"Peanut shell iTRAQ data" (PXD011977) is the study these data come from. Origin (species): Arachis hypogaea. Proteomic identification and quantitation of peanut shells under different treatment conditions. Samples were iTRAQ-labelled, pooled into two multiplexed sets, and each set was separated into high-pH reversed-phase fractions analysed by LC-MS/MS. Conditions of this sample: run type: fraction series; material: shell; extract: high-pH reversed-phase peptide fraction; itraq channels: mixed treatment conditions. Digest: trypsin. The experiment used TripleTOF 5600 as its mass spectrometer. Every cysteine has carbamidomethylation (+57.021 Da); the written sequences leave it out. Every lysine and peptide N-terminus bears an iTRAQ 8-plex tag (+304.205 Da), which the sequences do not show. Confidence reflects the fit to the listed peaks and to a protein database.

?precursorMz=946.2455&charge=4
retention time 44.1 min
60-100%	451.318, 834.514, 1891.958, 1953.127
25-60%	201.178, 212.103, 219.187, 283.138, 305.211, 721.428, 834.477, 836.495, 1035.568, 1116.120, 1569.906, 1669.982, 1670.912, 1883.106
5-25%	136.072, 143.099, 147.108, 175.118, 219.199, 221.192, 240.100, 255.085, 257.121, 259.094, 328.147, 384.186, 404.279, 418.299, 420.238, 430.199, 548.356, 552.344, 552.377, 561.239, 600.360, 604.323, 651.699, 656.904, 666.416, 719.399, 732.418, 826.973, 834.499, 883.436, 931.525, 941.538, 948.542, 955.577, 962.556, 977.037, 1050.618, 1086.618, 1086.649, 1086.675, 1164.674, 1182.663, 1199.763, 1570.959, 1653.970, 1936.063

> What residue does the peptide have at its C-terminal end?
K, that is, lysine.

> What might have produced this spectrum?
KAYDLLEQTPNAFMLQQFSNPANTK (confidence 0.99)

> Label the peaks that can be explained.
283.138  internal PNA
305.211  tag ion
384.186  internal TPNA
451.318  y1
552.377  y2
600.360  b5++
656.904  b6++
666.416  y3
721.428  b7++
826.973  b9-H2O++
834.499  y5
931.525  y6-NH3
941.538  b11++
948.542  y6
977.037  b12++
1035.568  y7
1086.649  b4
1116.120  b14++
1182.663  y8
1569.906  b8
1936.063  b12-NH3
1953.127  b12

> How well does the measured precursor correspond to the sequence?
Calculated m/z 946.2642 implies an error of -19.8 ppm.

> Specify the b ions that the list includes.
b4, b5, b6, b7, b8, b11, b12 and b14.

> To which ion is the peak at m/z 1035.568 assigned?
At m/z 1035.568 the ion is y7, which denotes the last 7 residues (SNPANTK), charge 1+.